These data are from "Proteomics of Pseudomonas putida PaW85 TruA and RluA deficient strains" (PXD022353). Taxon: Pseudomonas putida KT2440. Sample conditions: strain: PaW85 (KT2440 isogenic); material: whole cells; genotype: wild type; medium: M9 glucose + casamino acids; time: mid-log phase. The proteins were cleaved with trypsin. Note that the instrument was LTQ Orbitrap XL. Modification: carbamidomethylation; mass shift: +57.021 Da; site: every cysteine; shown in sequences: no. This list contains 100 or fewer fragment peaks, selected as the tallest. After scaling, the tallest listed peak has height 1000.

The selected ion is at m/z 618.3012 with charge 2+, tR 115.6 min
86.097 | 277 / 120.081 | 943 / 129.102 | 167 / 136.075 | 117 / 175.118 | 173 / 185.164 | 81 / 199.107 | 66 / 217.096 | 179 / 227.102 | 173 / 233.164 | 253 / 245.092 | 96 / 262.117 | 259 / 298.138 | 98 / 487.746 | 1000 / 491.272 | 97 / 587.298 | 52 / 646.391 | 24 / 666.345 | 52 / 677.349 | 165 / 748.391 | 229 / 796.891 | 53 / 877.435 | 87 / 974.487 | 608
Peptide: FNPEAWGMKR
Conf.: almost certain, 99%
Calculated mass: 1234.5917 Da
Error: -3.1 ppm
Organism: Pseudomonas putida
Neutral mass: 1234.588 Da
Residues the ladder does not order: F1-N2, G7-K9
Peak identities: {"120.08": "imm. F", "175.12": "y(1)", "199.11": "internal PE-28", "227.10": "internal PE", "245.09": "b(2)-17", "262.12": "b(2)", "298.14": "internal PEA", "487.75": "y(8)^2", "491.27": "y(4)", "677.35": "y(5)", "748.39": "y(6)", "877.44": "y(7)", "974.49": "y(8)"}